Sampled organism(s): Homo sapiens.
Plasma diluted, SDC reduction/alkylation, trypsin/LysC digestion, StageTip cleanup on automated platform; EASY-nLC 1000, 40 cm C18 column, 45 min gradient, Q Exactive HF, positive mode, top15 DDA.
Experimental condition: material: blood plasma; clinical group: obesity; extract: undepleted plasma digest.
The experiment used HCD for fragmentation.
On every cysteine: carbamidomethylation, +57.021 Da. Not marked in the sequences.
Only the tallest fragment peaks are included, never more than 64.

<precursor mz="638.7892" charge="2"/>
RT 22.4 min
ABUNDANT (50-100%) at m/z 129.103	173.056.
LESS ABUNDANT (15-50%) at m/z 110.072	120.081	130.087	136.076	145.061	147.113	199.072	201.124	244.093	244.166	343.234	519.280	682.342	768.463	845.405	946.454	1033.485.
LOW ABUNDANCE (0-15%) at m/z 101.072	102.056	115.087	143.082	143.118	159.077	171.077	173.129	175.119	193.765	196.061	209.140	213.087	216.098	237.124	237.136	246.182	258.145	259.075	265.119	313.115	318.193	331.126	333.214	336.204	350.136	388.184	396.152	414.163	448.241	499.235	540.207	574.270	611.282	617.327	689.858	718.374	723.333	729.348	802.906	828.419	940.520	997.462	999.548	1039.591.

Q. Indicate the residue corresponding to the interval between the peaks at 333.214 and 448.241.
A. The step is 115.027; aspartate (D) has residue mass 115.027 and matches it.

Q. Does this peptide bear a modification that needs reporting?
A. Yes, acetylation on the N-terminus.

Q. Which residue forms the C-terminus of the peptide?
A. Lysine, symbol K.

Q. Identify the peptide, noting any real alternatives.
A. [Acetyl]-SGGSTYYADSVK [99%]

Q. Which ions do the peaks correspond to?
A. y1 +K (147.113), y2 +V (246.182), y3 +S (333.214), y4 +D (448.241), y5 +A (519.280), y6 +Y (682.342), y7 +Y (845.405), y8 +T (946.454), y9 +S (1033.485), y11^2 +GG (574.270), b3 +[Acetyl]-SGG (244.093), b4 +S (331.126), y1-H2O (129.103), y1-NH3 (130.087), b4-H2O (313.115), b5-H2O (414.163), a1 (102.056), a2 (159.077), a3 (216.098), internal-GS (145.061), internal-TY-CO (237.124), internal-TY (265.119), internal-YAD (350.136), Y immonium (136.076)

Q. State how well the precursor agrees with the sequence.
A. Calculated m/z: 638.7882; error: +1.5 ppm.

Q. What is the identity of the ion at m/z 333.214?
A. Ion y3 is the peak at m/z 333.214: the last 3 residues (SVK), charge 1+.